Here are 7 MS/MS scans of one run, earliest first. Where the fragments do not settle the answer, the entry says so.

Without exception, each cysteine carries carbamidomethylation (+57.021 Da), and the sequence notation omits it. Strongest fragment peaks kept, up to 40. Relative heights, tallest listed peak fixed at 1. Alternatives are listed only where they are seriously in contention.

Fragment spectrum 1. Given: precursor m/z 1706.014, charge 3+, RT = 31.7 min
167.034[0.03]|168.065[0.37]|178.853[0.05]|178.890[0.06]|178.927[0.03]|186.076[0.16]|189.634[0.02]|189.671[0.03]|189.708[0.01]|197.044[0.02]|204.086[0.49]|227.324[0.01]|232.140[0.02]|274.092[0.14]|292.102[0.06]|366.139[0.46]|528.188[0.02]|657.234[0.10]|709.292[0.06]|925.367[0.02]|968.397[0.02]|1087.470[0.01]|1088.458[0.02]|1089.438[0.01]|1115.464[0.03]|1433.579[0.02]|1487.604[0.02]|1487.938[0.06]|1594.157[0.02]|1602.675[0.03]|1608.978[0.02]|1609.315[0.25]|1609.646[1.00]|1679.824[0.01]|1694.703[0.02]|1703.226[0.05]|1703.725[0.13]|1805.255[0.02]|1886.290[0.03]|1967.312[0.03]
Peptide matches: unknown

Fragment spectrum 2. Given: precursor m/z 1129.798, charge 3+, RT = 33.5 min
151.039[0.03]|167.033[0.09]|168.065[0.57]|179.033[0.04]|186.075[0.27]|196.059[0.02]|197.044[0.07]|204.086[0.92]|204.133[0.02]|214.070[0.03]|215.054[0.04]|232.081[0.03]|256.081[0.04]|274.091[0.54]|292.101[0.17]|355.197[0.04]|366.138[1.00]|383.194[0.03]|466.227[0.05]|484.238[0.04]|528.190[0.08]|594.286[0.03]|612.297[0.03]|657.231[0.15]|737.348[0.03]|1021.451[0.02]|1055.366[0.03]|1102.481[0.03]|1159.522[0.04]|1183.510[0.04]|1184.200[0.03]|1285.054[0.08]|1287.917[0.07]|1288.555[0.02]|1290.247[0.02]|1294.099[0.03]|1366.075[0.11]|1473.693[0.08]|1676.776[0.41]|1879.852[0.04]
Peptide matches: none found

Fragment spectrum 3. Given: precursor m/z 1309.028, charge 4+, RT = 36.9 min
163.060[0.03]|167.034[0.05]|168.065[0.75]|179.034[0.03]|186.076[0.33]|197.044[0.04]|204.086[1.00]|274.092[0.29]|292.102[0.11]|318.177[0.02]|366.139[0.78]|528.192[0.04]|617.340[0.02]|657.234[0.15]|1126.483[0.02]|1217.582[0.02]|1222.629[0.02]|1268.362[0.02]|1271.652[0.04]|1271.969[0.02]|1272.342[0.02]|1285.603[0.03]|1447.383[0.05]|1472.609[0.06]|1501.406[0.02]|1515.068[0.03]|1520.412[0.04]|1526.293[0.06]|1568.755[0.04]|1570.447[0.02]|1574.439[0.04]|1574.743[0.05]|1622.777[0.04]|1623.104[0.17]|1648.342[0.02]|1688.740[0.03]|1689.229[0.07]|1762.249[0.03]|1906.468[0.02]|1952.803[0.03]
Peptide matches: none found

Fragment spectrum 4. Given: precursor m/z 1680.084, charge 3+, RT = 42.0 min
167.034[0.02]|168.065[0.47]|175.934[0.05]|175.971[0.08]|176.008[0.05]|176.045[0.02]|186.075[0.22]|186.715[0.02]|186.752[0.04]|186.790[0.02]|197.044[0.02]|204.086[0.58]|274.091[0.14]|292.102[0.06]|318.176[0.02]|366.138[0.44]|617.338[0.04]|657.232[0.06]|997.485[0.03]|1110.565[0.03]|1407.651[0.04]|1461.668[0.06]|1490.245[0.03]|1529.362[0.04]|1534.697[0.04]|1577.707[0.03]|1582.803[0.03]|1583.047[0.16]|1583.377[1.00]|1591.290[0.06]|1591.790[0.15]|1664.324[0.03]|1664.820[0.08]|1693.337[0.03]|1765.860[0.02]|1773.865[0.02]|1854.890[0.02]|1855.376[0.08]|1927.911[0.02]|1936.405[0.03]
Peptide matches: not identified

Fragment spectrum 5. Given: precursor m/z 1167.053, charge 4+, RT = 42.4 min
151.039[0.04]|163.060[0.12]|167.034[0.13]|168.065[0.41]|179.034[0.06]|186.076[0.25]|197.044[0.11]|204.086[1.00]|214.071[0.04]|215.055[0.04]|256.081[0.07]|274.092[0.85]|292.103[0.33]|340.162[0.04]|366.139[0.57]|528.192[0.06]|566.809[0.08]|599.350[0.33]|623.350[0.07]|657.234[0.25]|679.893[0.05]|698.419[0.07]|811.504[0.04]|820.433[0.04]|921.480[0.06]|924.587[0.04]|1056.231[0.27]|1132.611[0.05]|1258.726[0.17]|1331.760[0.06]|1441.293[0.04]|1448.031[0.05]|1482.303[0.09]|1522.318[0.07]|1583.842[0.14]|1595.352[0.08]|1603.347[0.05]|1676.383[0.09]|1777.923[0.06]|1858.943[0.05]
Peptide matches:
1. VGQLQLSHN[Glycan:HexNAc4Hex5Fuc1NeuAc2]LSLVILVPQNLK at M+1 (highly likely)
Cleavages seen: 4 of 20
Assignments:
151.039[0.04] [?]|163.060[0.12] [?]|167.034[0.13] [?]|168.065[0.41] [HexNAc-2H2O oxonium]|179.034[0.06] [?]|186.076[0.25] [HexNAc-H2O oxonium]|197.044[0.11] [?]|204.086[1.00] [HexNAc oxonium]|214.071[0.04] [?]|215.055[0.04] [?]|256.081[0.07] [?]|274.092[0.85] [NeuAc-H2O oxonium]|292.103[0.33] [NeuAc oxonium]|340.162[0.04] [internal PQN]|366.139[0.57] [HexHexNAc oxonium]|528.192[0.06] [Hex2HexNAc oxonium]|566.809[0.08] [?]|599.350[0.33] [y(5)]|623.350[0.07] [?]|657.234[0.25] [HexHexNAcNeuAc oxonium]|679.893[0.05] [?]|698.419[0.07] [y(6)]|811.504[0.04] [y(7)]|820.433[0.04] [?]|921.480[0.06] [?]|924.587[0.04] [y(8)]|1056.231[0.27] [?]|1132.611[0.05] [?]|1258.726[0.17] [Y1++]|1331.760[0.06] [Y1+Fuc++]|1441.293[0.04] [Y3++]|1448.031[0.05] [?]|1482.303[0.09] [?]|1522.318[0.07] [Y4++]|1583.842[0.14] [?]|1595.352[0.08] [?]|1603.347[0.05] [Y5++]|1676.383[0.09] [?]|1777.923[0.06] [?]|1858.943[0.05] [?]

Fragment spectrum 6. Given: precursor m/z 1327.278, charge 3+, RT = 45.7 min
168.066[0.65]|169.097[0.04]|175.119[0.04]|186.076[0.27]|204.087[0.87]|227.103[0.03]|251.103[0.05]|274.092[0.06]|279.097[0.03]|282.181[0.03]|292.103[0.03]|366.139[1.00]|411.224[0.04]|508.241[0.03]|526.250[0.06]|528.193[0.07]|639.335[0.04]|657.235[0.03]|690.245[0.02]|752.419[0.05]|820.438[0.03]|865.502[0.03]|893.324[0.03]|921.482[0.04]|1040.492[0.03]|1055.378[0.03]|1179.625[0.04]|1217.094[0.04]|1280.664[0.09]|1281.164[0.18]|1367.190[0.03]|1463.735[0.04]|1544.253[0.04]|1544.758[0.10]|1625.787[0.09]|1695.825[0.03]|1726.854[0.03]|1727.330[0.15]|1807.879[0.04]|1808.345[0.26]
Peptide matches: unidentified

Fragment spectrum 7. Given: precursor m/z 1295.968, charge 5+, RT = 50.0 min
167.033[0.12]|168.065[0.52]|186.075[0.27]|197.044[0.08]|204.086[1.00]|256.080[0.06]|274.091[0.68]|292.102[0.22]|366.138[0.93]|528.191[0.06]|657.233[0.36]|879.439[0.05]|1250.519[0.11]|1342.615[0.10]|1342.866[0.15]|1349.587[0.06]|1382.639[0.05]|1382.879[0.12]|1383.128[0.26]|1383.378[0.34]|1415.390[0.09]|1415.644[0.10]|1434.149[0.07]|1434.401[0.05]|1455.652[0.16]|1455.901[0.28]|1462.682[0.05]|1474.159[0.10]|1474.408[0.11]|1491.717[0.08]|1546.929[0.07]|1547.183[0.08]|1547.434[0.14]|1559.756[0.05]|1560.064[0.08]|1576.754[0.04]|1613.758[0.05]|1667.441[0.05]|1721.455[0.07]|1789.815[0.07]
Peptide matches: unidentified

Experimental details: Sample conditions: material: plasma. Digestion: trypsin. Fragmented using HCD.